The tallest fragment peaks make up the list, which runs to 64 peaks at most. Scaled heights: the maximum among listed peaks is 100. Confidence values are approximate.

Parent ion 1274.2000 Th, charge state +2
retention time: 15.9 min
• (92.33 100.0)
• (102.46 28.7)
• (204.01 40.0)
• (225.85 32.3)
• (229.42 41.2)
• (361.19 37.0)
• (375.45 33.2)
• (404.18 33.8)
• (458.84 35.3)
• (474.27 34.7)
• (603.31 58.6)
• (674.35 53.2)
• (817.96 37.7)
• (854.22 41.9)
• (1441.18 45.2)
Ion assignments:
ion	m/z
b4	603.31
b5	674.35
b2	361.19
b3	474.27
First choice: [iTRAQ4plex]-SELEAFEVALENVRPTVEVK[iTRAQ4plex] (low)

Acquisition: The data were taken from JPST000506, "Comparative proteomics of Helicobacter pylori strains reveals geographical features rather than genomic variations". Experimental condition: organism: Helicobacter pylori. The sample was digested using trypsin.